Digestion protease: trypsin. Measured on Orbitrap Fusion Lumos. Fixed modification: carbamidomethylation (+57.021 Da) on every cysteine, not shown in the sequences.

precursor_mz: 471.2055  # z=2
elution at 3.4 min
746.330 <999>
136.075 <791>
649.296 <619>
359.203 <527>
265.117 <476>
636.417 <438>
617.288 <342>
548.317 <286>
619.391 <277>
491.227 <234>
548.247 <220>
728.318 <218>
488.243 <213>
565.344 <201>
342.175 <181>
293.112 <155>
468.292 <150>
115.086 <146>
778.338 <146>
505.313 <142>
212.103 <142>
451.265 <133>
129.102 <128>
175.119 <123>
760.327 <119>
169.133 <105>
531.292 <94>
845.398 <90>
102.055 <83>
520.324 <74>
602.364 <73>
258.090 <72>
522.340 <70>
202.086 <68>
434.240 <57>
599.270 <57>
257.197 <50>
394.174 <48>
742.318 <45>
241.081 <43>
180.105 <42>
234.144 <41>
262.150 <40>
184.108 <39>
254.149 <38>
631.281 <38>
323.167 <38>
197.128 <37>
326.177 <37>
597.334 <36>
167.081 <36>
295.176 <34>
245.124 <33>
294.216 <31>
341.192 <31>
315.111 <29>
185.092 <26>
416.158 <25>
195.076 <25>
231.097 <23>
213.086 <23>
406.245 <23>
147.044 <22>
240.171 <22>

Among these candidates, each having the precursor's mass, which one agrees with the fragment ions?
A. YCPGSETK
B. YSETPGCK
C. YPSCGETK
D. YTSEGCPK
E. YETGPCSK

(E)

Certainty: 0.99
Peaks accounted for: 102.055 (imm. E), 129.102 (y1-H2O), 136.075 (imm. Y), 234.144 (y2), 265.117 (a2), 293.112 (b2), 315.111 (int(GPC)), 394.174 (y3), 416.158 (int(TGPC)), 491.227 (y4), 548.247 (y5), 631.281 (y6-H2O), 649.296 (y6), 760.327 (y7-H2O), 778.338 (y7)